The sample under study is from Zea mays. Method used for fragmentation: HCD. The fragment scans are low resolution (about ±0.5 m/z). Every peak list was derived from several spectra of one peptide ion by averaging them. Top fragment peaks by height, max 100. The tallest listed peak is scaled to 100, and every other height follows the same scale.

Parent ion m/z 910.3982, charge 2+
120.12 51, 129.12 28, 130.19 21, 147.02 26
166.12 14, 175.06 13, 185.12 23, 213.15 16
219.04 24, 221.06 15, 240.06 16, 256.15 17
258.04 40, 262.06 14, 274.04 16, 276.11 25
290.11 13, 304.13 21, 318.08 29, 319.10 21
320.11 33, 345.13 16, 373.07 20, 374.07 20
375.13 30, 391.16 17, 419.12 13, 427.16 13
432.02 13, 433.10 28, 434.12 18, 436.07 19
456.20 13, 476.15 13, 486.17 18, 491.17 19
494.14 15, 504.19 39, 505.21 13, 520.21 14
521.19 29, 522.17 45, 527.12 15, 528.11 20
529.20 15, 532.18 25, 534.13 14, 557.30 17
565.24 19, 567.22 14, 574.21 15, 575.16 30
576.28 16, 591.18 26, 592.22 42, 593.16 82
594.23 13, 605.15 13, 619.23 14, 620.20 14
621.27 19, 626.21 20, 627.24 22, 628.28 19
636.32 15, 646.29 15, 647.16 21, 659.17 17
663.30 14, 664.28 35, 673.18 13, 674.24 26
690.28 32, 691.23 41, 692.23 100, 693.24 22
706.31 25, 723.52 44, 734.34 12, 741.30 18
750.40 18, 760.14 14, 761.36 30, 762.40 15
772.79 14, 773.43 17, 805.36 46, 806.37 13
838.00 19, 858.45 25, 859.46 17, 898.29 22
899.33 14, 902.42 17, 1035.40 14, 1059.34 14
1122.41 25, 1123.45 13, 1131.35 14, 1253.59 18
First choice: SSFNMMSHHAWEVEK, probability 0.99
Mods: none
Calculated monoisotopic mass: 1818.7818 Da
Cleavages seen: 11 of 14
Order not fixed by the main ion series: F3-N4, E14-K15
Annotated peaks: imm F = 120.12, y1 or a2 = 147.02, b2 = 175.06, y2-18 = 258.04, y2 = 276.11, b3-18 = 304.13, y3 = 375.13, b4-17 = 419.12, b4 = 436.07, y4-18 = 486.17, y4 = 504.19, y4 isotope = 505.21, b5 = 567.22, y10^2 = 627.24, y5 = 690.28, b12^2 = 723.52, y6 = 761.36, y6 isotope = 762.40, y7 = 898.29, y7 isotope = 899.33, y8 = 1035.40, b9 = 1059.34, y9 = 1122.41, y9 isotope = 1123.45, y10 = 1253.59